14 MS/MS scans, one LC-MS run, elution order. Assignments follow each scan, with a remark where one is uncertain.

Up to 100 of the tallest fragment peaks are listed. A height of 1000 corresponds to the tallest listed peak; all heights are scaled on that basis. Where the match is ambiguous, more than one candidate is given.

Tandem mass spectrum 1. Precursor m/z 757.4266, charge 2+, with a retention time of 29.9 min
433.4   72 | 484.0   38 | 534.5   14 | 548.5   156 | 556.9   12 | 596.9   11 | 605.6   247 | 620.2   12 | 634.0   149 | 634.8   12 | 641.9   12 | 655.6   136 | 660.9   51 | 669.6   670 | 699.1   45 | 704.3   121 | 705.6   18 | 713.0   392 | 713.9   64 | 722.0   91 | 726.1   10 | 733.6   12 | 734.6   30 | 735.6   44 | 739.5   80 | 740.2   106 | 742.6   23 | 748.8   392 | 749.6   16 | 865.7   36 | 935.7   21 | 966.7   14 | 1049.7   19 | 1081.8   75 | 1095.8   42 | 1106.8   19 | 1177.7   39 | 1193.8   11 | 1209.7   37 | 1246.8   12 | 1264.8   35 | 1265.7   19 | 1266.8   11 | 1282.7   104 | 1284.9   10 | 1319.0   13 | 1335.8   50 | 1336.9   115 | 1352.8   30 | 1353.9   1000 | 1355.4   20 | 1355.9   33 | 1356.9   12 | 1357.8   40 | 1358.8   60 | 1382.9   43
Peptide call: [TMTpro]-QK[TMTpro]TENGASA - high, 90%
Modified residues: a TMTpro tag on the N-terminus and a TMTpro tag on K2
Formula: C51[13C]14H110N14[15N]4O22
Theoretical neutral mass: 1512.8393 Da
Cleavages seen: 7 of 8
Precursor neutral mass: 1512.839 Da
Fragment annotation: {"433.4": "b1", "548.5": "y6 or b4 2+", "605.6": "b5 2+", "634.0": "b6 2+", "669.6": "b7 2+", "713.0": "b8 2+", "748.8": "prec-H2O 2+", "865.7": "b2", "1081.8": "y8", "1095.8": "b4", "1209.7": "b5"}

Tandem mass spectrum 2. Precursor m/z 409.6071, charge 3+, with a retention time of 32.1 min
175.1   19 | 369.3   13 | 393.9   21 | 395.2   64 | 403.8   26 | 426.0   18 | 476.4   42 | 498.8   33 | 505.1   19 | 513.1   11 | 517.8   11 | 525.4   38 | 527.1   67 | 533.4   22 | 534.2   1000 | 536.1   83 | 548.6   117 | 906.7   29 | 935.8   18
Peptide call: not identified
Precursor neutral mass: 1225.799 Da

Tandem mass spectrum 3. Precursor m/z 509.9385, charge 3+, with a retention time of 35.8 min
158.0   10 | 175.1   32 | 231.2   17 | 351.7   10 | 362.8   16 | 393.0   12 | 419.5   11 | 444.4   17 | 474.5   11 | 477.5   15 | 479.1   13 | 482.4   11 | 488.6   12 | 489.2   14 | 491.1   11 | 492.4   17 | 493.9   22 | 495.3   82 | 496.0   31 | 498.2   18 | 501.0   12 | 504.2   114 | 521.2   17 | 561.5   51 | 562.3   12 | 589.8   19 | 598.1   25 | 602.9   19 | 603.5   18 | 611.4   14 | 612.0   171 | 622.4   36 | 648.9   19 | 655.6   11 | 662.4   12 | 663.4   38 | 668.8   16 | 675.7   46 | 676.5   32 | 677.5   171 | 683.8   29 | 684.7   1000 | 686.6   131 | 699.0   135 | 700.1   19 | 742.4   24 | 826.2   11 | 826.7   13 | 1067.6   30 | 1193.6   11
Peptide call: no peptide assigned
Precursor neutral mass: 1526.794 Da

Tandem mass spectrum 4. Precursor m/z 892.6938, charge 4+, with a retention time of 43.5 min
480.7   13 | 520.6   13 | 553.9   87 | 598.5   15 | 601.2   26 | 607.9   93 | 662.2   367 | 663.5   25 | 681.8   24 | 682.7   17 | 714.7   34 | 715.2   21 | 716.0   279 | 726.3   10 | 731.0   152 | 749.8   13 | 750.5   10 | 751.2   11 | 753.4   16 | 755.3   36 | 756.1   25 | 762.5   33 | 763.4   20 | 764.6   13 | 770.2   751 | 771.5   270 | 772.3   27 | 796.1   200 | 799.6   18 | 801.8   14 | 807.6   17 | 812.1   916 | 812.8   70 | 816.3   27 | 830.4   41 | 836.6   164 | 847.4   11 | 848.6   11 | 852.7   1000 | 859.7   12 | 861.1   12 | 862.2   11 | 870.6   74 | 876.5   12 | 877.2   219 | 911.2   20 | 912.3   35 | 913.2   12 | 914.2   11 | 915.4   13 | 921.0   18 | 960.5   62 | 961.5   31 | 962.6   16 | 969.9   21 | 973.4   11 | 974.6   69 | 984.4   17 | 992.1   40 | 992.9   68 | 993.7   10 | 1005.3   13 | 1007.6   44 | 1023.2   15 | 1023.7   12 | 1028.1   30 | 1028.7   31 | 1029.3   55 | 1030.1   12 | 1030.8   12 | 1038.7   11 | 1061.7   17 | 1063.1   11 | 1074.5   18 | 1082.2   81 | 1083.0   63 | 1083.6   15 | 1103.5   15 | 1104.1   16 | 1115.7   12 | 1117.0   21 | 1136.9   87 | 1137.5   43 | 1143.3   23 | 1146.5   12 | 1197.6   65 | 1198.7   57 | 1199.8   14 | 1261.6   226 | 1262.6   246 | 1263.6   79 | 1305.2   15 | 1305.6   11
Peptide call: unknown
Precursor neutral mass: 3566.746 Da

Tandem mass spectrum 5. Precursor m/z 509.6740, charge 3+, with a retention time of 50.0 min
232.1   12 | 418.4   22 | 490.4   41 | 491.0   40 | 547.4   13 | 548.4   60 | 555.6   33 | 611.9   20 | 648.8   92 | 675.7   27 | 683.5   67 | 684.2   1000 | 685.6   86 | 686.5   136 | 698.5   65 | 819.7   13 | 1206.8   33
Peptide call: not identified
Precursor neutral mass: 1526.000 Da

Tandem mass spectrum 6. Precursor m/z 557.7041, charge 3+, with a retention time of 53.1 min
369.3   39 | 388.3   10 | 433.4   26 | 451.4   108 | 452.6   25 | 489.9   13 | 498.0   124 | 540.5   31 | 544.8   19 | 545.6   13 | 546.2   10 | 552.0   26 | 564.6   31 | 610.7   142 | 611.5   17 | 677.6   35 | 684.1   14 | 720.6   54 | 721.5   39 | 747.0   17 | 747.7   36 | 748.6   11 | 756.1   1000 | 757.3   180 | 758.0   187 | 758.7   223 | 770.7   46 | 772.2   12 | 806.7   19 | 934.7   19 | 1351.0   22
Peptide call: [TMTpro]-K[TMTpro]AGLLEK[TMTpro] - moderate, 75% / none of these - very low, 25%
Precursor neutral mass: 1670.090 Da
Fragment annotation: {"369.3": "b1 2+", "451.4": "y1", "452.6": "y1 iso1", "552.0": "prec-H2O 3+", "610.7": "b6 2+", "806.7": "y4", "934.7": "y6"}

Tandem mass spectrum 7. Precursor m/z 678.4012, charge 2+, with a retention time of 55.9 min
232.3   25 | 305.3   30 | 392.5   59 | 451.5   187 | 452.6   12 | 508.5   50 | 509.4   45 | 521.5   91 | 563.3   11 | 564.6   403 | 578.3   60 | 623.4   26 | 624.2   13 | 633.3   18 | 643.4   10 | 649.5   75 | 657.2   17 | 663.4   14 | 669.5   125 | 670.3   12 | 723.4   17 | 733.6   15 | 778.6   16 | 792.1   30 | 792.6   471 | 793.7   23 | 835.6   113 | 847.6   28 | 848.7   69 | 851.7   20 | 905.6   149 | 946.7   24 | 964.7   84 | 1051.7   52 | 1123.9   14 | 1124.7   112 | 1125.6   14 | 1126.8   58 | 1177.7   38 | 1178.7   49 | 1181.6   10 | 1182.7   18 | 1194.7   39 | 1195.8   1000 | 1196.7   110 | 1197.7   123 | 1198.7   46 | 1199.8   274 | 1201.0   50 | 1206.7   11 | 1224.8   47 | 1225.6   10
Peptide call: none found
Precursor neutral mass: 1354.788 Da

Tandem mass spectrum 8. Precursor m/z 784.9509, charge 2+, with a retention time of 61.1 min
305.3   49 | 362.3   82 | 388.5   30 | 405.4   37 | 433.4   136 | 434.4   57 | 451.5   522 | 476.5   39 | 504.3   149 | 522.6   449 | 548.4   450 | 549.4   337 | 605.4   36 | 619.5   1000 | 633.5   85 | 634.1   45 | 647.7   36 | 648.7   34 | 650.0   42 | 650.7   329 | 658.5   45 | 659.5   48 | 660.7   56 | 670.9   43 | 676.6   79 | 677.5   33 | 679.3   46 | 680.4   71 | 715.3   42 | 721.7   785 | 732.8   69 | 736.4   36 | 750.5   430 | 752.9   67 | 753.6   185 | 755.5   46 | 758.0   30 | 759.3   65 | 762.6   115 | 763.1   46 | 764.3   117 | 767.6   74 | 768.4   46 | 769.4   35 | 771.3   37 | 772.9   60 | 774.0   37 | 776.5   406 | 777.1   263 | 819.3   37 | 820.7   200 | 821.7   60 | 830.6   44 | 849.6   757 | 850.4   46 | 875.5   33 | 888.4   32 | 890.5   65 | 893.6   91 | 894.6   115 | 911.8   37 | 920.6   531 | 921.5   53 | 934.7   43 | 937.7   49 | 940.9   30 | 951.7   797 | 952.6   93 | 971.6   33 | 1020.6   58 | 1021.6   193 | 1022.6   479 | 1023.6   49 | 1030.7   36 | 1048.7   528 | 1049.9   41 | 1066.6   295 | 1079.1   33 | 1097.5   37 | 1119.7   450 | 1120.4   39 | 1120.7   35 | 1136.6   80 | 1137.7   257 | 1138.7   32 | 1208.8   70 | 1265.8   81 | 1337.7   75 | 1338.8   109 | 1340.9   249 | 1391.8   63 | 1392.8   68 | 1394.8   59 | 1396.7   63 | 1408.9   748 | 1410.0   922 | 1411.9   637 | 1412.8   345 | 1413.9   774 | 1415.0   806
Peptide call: [TMTpro]-ENMTLQPK[TMTpro] - low, 50% / none of these - low, 50%
Precursor neutral mass: 1567.887 Da
Fragment annotation: {"433.4": "y1-H2O", "451.5": "y1", "548.4": "y2 or b2", "658.5": "y3-H2O", "659.5": "y3-NH3", "676.6": "y3", "677.5": "y3 iso1", "679.3": "b3", "762.6": "b4-H2O", "875.5": "b5-H2O", "893.6": "b5", "1021.6": "y6 or b6"}

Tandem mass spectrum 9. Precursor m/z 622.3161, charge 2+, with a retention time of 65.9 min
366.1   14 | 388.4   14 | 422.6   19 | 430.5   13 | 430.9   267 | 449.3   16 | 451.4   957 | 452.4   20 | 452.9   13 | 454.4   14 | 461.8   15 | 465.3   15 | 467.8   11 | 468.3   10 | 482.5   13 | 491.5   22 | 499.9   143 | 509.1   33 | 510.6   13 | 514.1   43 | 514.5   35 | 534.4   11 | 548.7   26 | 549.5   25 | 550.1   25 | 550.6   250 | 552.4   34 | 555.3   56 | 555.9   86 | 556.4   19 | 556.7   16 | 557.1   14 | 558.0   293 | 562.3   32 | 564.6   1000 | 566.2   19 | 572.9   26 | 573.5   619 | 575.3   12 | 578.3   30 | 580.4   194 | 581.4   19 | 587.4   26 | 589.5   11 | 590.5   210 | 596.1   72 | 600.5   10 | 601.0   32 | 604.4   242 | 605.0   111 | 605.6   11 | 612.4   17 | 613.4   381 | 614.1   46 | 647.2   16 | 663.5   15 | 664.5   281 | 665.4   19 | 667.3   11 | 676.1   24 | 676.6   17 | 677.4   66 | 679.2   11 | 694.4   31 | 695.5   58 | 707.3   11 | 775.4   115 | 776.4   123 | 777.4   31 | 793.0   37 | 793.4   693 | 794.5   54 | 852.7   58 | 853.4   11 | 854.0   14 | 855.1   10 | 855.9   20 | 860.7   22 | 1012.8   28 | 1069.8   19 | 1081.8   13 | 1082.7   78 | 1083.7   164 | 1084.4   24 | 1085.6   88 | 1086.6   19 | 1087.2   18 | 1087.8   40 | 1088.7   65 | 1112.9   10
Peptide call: unassigned
Precursor neutral mass: 1242.618 Da

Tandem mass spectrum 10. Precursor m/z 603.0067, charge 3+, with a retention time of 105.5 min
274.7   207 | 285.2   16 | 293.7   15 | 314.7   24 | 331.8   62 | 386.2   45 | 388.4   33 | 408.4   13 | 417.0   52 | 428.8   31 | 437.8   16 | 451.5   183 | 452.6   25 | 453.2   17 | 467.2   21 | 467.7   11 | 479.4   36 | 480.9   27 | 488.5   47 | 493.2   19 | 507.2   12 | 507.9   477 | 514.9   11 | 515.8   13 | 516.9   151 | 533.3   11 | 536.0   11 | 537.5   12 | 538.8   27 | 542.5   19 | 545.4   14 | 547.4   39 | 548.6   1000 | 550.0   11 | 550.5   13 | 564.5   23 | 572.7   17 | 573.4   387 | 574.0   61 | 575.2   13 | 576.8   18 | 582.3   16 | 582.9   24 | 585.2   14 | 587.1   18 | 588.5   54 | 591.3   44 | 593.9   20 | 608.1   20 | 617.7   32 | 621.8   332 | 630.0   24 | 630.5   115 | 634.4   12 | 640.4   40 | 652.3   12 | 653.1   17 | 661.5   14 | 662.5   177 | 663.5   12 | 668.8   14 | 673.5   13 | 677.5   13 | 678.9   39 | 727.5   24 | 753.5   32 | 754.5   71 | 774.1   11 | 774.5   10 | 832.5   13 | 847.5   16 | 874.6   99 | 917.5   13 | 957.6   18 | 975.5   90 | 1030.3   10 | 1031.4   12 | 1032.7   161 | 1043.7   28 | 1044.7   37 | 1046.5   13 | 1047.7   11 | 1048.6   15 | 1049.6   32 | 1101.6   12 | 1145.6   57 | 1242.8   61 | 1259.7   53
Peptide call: no reliable match
Precursor neutral mass: 1805.998 Da

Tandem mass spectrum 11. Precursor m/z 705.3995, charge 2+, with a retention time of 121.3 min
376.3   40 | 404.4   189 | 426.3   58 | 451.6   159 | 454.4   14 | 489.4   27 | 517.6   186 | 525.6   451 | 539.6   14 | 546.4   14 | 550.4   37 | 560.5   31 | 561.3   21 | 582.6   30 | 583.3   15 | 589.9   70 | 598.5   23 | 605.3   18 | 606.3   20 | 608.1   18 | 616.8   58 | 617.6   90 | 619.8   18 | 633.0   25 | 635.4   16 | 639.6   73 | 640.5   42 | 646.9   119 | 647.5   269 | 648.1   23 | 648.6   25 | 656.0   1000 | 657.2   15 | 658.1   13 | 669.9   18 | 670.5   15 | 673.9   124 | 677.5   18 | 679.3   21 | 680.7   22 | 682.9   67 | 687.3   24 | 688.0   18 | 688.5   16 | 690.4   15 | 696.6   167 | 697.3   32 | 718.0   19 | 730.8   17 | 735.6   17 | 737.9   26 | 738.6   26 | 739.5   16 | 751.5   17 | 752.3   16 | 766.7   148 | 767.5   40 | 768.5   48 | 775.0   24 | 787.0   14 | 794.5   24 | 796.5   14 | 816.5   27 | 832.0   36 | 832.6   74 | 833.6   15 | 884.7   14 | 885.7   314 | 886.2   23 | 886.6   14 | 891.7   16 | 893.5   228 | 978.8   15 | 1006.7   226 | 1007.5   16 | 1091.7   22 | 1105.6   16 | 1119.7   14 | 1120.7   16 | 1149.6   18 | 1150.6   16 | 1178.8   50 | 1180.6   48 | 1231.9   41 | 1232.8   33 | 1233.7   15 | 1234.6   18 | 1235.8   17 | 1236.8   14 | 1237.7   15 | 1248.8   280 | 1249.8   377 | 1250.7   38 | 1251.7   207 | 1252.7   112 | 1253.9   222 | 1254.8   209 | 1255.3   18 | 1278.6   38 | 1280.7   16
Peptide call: no confident match
Precursor neutral mass: 1408.784 Da

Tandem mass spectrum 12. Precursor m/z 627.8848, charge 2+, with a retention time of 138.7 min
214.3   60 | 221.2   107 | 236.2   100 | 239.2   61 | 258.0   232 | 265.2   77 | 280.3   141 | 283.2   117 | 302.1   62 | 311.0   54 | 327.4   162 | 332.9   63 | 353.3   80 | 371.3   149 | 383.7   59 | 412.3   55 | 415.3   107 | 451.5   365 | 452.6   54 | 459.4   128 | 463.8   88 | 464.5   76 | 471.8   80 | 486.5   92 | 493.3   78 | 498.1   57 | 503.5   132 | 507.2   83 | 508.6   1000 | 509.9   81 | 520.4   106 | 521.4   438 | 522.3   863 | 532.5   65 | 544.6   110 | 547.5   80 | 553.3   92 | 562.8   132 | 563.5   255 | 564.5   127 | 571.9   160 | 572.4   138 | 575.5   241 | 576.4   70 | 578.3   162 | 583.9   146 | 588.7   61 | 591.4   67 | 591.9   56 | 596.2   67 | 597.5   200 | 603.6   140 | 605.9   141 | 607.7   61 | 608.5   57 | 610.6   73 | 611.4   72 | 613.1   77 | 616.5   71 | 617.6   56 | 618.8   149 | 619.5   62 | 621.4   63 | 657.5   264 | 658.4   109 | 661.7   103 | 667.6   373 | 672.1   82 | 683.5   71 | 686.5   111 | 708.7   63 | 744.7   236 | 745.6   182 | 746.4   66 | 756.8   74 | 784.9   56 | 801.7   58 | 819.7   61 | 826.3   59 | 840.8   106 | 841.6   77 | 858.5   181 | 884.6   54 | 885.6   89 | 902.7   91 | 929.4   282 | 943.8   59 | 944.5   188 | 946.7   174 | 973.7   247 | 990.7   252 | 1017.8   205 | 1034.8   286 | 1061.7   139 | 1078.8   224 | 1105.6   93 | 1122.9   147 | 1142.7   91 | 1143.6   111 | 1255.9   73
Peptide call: no confident match
Precursor neutral mass: 1253.755 Da

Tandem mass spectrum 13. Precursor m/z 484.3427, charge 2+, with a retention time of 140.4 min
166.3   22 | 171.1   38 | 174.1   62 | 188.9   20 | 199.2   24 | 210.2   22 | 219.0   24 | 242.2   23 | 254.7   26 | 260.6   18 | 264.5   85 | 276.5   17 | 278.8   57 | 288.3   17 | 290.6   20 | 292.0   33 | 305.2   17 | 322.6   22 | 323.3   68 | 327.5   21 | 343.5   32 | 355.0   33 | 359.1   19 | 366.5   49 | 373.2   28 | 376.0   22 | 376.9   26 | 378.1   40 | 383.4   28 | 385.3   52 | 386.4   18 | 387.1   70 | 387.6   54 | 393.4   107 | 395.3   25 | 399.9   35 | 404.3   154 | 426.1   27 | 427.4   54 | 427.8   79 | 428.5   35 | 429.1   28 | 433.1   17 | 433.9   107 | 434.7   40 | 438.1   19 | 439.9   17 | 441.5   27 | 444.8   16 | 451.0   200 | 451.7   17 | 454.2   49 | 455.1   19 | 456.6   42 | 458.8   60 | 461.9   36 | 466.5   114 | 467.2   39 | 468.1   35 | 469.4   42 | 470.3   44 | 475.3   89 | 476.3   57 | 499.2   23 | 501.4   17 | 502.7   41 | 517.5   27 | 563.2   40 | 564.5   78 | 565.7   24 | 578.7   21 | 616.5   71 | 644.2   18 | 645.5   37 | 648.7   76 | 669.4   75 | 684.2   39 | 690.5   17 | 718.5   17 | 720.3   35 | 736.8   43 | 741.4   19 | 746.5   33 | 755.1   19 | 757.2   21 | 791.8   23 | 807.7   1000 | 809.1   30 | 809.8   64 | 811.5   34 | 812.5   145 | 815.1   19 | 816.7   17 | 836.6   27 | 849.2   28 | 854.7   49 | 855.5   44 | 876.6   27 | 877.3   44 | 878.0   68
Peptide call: no reliable match
Precursor neutral mass: 966.671 Da

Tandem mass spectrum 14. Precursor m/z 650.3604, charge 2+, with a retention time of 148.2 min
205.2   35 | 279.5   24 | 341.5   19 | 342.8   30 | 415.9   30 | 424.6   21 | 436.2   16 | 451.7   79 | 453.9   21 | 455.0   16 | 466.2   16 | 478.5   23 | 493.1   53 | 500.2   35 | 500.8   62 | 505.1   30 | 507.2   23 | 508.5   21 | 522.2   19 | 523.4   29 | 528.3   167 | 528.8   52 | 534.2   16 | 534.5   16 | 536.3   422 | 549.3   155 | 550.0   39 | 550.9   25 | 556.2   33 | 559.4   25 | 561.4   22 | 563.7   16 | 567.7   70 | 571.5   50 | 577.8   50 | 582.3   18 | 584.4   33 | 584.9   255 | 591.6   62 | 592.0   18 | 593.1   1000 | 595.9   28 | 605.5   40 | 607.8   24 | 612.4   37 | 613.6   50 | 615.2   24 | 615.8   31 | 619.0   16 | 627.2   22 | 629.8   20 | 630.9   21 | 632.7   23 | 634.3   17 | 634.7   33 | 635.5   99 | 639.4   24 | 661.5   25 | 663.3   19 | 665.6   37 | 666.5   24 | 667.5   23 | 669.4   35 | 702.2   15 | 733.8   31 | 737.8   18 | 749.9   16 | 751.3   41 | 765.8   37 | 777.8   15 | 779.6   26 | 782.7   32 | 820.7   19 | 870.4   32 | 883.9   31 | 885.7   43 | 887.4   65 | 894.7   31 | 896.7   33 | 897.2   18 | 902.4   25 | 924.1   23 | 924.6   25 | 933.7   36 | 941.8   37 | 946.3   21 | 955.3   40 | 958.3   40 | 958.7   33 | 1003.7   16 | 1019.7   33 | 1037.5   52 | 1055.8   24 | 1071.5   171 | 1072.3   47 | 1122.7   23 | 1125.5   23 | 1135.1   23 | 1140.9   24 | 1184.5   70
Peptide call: not identified
Precursor neutral mass: 1298.706 Da

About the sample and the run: The sample is from Mus musculus. Enzyme used for proteolysis: trypsin. The spectra come from Orbitrap Eclipse, and fragmentation was by CID. Fragment tolerance: 0.5 m/z.